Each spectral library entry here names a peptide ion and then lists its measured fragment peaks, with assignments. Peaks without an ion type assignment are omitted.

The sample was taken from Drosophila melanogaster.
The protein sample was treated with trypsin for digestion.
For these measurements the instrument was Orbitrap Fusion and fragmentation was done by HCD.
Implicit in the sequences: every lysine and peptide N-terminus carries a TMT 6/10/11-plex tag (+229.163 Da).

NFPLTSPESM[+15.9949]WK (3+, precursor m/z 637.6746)
120.081 -> 436 [Imm-F]
157.097 -> 356 [internal-SP-CO]
159.091 -> 646 [Imm-W]
185.092 -> 423 [internal-SP]
199.107 -> 1525 [internal-PE-CO]
227.102 -> 1810 [internal-PE]
230.170 -> 3296 [whole tag]
235.074 -> 336 [internal-SM[+15.9949]]
296.123 -> 930 [internal-SPE-H2O]
314.134 -> 1040 [internal-SPE]
316.217 -> 360 [a1]
344.212 -> 3425 [b1]
376.274 -> 5908 [y1]
463.285 -> 2354 [a2]
479.762 -> 439 [y6-CH4SO^2]
491.280 -> 10000 [b2]
511.761 -> 691 [y6^2]
545.327 -> 362 [y2-NH3]
562.353 -> 6309 [y2]
588.333 -> 1052 [b3]
645.390 -> 1459 [y3-CH4SO]
673.421 -> 1349 [a4]
701.416 -> 3354 [b4]
709.388 -> 640 [y3]
732.422 -> 3066 [y4-CH4SO]
774.469 -> 684 [a5]
784.453 -> 1410 [b5-H2O]
796.420 -> 1307 [y4]
802.464 -> 2202 [b5]
861.463 -> 837 [y5-CH4SO]
861.502 -> 641 [a6]
871.486 -> 1497 [b6-H2O]
889.496 -> 1938 [b6]
925.462 -> 410 [y5]
958.517 -> 1287 [y6-CH4SO]
1022.516 -> 333 [y6]
1115.590 -> 288 [b8]
Match probability: 0.99

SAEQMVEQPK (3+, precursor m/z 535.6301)
201.123 -> 300 [internal-VE-CO]
229.118 -> 366 [internal-VE]
230.170 -> 3633 [whole tag]
237.167 -> 1107 [y2^2]
240.097 -> 746 [internal-EQ-H2O]
258.108 -> 253 [internal-EQ]
317.201 -> 614 [b1]
360.243 -> 249 [a2]
376.275 -> 3628 [y1]
388.238 -> 1394 [b2]
473.327 -> 9800 [y2]
489.286 -> 531 [a3]
517.281 -> 3965 [b3]
583.376 -> 464 [y3-H2O]
584.358 -> 1204 [y3-NH3]
601.386 -> 453 [y3]
617.344 -> 1556 [a4]
645.339 -> 10000 [b4]
712.418 -> 465 [y4-H2O]
730.428 -> 1136 [y4]
748.384 -> 1173 [a5]
776.379 -> 4927 [b5]
847.452 -> 278 [a6]
875.448 -> 659 [b6]
1004.489 -> 399 [b7]
Match probability: 0.99

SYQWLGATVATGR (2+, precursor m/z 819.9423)
136.076 -> 546 [Imm-Y]
158.092 -> 1147 [y1-NH3]
159.092 -> 902 [Imm-W]
175.119 -> 2518 [y1]
215.114 -> 924 [y2-NH3]
230.170 -> 10000 [whole tag]
232.140 -> 784 [y2]
289.207 -> 2006 [a1]
292.129 -> 633 [internal-YQ]
316.161 -> 922 [y3-NH3]
317.202 -> 4630 [b1]
333.188 -> 690 [y3]
387.198 -> 623 [y4-NH3]
404.225 -> 1250 [y4]
452.270 -> 1926 [a2]
480.265 -> 3258 [b2]
503.293 -> 763 [y5]
580.329 -> 2131 [a3]
604.341 -> 728 [y6]
608.324 -> 7283 [b3]
675.379 -> 600 [y7]
732.399 -> 3668 [y8]
766.408 -> 2153 [a4]
794.403 -> 4326 [b4]
811.436 -> 1160 [prec-NH3^2]
845.484 -> 2971 [y9]
907.487 -> 2019 [b5]
964.509 -> 1510 [b6]
1031.563 -> 2587 [y10]
1035.546 -> 1189 [b7]
1036.547 -> 1279 [b7 isotope]
1118.582 -> 567 [b8-H2O]
1136.593 -> 1005 [b8]
1137.596 -> 1075 [b8 isotope]
1159.621 -> 1304 [y11]
1160.624 -> 1434 [y11 isotope]
1322.684 -> 856 [y12]
Match probability: 0.99

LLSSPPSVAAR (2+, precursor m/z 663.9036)
158.092 -> 945 [y1-NH3]
175.119 -> 4360 [y1]
229.129 -> 749 [y2-NH3]
230.170 -> 10000 [whole tag]
246.156 -> 508 [y2]
264.134 -> 819 [internal-SPP-H2O]
282.144 -> 728 [internal-SPP]
300.166 -> 664 [y3-NH3]
315.259 -> 3920 [a1]
317.192 -> 472 [y3]
343.254 -> 6536 [b1]
381.213 -> 823 [internal-PPSV]
416.261 -> 370 [y4]
428.343 -> 737 [a2]
452.250 -> 719 [internal-PPSVA]
456.338 -> 3109 [b2]
515.375 -> 407 [a3]
523.287 -> 509 [internal-PPSVAA]
525.359 -> 473 [b3-H2O]
543.370 -> 3030 [b3]
600.346 -> 673 [y6]
602.407 -> 1221 [a4]
612.391 -> 2272 [b4-H2O]
630.402 -> 5928 [b4]
654.895 -> 1097 [prec-H2O^2]
680.371 -> 2432 [y7-NH3]
697.398 -> 4839 [y7]
784.430 -> 2079 [y8]
871.462 -> 5288 [y9]
893.529 -> 1105 [b7-H2O]
911.539 -> 1679 [b7]
966.536 -> 341 [y10-H2O]
982.613 -> 372 [a8]
984.546 -> 6682 [y10]
1010.607 -> 716 [b8]
1081.644 -> 717 [b9]
Match probability: 0.99

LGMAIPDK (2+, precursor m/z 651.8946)
230.170 -> 5916 [whole tag]
260.106 -> 356 [internal-GMA]
315.258 -> 1486 [a1]
343.253 -> 1787 [b1]
372.280 -> 118 [a2]
373.189 -> 164 [internal-GMAI]
376.275 -> 5782 [y1]
400.275 -> 1628 [b2]
474.275 -> 126 [y2-NH3]
491.302 -> 366 [y2]
503.320 -> 972 [a3]
531.315 -> 3069 [b3]
570.344 -> 145 [y3-H2O]
574.357 -> 1123 [a4]
588.354 -> 10000 [y3]
602.352 -> 7161 [b4]
642.890 -> 169 [prec-H2O^2]
687.441 -> 1654 [a5]
701.438 -> 1338 [y4]
715.436 -> 5213 [b5]
772.475 -> 931 [y5]
903.516 -> 371 [y6]
927.515 -> 1562 [b7]
960.537 -> 1495 [y7]
Match probability: 0.99

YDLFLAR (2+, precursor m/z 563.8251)
120.081 -> 2511 [Imm-F]
136.075 -> 316 [Imm-Y]
157.108 -> 248 [y1-H2O]
157.133 -> 196 [internal-LA-CO]
158.092 -> 1754 [y1-NH3]
175.119 -> 7474 [y1]
185.128 -> 369 [internal-LA]
229.119 -> 300 [internal-DL]
229.129 -> 1811 [y2-NH3]
230.170 -> 4273 [whole tag]
233.164 -> 506 [internal-LF-CO]
246.155 -> 757 [y2]
261.159 -> 910 [internal-LF]
342.213 -> 968 [y3-NH3]
359.239 -> 594 [y3]
365.238 -> 847 [a1]
374.243 -> 322 [internal-LFL]
376.186 -> 724 [internal-DLF]
393.232 -> 1145 [b1]
489.284 -> 313 [y4-NH3]
506.307 -> 838 [y4]
508.259 -> 8111 [b2]
554.820 -> 307 [prec-H2O^2]
593.348 -> 728 [a3]
602.364 -> 208 [y5-NH3]
619.391 -> 7490 [y5]
621.343 -> 7866 [b3]
717.391 -> 351 [y6-NH3]
734.418 -> 1829 [y6]
740.417 -> 1847 [a4]
768.411 -> 10000 [b4]
853.500 -> 796 [a5]
881.495 -> 3340 [b5]
924.538 -> 164 [a6]
952.533 -> 819 [b6]
Match probability: 0.99